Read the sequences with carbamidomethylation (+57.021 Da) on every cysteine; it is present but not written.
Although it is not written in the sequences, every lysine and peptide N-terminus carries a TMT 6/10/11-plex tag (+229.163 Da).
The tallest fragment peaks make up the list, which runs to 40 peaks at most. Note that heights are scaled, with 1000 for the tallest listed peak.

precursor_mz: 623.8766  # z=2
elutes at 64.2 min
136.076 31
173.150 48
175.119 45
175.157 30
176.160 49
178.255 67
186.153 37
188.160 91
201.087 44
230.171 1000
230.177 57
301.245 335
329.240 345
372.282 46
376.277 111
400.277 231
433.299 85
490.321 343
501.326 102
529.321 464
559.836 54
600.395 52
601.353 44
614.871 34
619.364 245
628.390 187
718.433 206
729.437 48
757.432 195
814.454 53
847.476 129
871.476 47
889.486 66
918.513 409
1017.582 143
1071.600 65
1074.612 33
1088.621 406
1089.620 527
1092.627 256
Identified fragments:
376.28: y1
433.30: y2
490.32: y3
619.36: y4
718.43: y5
847.48: y6
918.51: y7
329.24: b1
400.28: b2
529.32: b3
628.39: b4
757.43: b5
814.45: b6
871.48: b7
601.35: y4-H2O
301.25: a1
372.28: a2
501.33: a3
600.40: a4
729.44: a5
614.87: precursor-H2O^2
201.09: int(AQ(deam))
230.17: tag ion
Sequences that fit:
- VAQ(deam)VEGGK - 0.99
Mods: deamidation on Q3
Theoretical neutral mass: 1245.7334 Da
Intensity explained: 70%
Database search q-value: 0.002
From protein: Small ribosomal subunit protein uS3 (rpsC, B8G1X2)
Position in protein: 212-219

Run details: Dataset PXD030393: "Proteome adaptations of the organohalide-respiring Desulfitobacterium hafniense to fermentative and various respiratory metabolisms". Sample: Desulfitobacterium hafniense DCB-2. Conditions of this sample: strain: DCB-2; material: cells; extract: OFF-Gel peptide fraction; fraction: 02. The digest was prepared with trypsin. Instrument: Orbitrap Fusion Lumos; fragmentation: HCD.